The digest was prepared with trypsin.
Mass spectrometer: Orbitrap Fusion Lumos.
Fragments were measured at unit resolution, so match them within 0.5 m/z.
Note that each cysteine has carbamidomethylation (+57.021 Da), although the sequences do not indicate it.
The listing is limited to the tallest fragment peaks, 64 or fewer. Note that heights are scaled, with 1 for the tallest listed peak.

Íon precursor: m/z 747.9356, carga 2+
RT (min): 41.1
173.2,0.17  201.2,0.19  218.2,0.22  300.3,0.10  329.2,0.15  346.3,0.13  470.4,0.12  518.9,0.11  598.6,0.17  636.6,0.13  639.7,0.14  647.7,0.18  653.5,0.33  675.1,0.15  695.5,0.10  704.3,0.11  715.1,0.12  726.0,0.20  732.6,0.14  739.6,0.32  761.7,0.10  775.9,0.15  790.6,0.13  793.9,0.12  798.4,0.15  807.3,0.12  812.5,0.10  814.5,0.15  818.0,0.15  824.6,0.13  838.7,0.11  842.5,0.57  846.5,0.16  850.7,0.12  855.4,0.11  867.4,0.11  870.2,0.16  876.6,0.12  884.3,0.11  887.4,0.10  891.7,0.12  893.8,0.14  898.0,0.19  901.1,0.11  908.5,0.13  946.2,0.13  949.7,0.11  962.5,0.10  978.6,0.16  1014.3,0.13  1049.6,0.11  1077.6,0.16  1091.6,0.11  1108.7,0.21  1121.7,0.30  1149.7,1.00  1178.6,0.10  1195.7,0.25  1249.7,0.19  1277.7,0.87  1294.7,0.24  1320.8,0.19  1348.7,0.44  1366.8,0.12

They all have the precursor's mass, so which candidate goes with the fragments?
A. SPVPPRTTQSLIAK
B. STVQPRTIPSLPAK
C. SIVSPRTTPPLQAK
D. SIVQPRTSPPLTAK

C; SIVSPRTTPPLQAK. Ion types: b and y; matched: 6 for A, 7 for B, 20 for C and 13 for D.

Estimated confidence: very strong, 99%
Peaks accounted for: 173.2 -> a2, 201.2 -> b2, 218.2 -> y2, 300.3 -> b3, 346.3 -> y3, 470.4 -> b9++, 518.9 -> b10++, 598.6 -> y11++, 653.5 -> y6, 675.1 -> b13++, 842.5 -> b8, 855.4 -> y8, 1091.6 -> y10-NH3, 1108.7 -> y10, 1121.7 -> a11, 1149.7 -> b11, 1178.6 -> y11-NH3, 1195.7 -> y11, 1249.7 -> a12, 1277.7 -> b12, 1294.7 -> y12, 1320.8 -> a13, 1348.7 -> b13